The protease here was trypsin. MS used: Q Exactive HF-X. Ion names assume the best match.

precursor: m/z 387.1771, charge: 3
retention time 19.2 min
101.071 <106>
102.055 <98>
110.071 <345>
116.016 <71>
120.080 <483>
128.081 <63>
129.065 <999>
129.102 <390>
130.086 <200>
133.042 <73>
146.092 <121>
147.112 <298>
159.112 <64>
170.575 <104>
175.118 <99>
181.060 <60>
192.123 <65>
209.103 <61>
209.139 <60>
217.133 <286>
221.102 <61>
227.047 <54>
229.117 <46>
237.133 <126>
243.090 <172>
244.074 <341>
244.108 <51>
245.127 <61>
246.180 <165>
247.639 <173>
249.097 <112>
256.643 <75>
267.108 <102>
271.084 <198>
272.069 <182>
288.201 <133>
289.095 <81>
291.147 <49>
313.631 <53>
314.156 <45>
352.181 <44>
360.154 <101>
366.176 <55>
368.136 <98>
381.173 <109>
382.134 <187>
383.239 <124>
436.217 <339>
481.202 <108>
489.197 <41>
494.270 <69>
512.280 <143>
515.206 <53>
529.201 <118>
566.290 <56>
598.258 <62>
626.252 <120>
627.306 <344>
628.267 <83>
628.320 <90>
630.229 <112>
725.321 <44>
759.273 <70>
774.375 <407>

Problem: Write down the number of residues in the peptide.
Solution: Peptide length = 9 residues.

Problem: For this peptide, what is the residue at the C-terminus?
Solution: Lysine [K].

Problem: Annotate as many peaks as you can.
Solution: 101.071 = a1 | 102.055 = imm E | 110.071 = imm H | 120.080 = imm F | 129.102 = y1-H2O | 130.086 = y1-NH3 | 133.042 = imm C(cam) | 147.112 = y1 | 192.123 = y3(2+) | 209.139 = int. HV-CO | 217.133 = int. PF-CO | 237.133 = int. HV | 245.127 = int. PF | 246.180 = y2 | 247.639 = y4-H2O(2+) | 249.097 = int. EH-H2O | 256.643 = y4(2+) | 267.108 = int. EH | 271.084 = b2-H2O | 272.069 = b2-NH3 | 289.095 = b2 | 291.147 = y7(3+) | 314.156 = y5(2+) | 360.154 = int. PFD | 366.176 = int. EHV | 368.136 = b3-H2O | 381.173 = p-H2O(3+) | 382.134 = int. DEH | 383.239 = y3 | 436.217 = y7(2+) | 481.202 = int. DEHV | 489.197 = int. PFDE | 494.270 = y4-H2O | 512.280 = y4 | 515.206 = b4-H2O | 529.201 = int. FDEH | 626.252 = int. PFDEH | 627.306 = y5 | 630.229 = b5-H2O | 725.321 = int. PFDEHV | 759.273 = b6-H2O | 774.375 = y6

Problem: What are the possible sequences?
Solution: QC(cam)PFDEHVK
Confidence: 99%
Other possibilities: -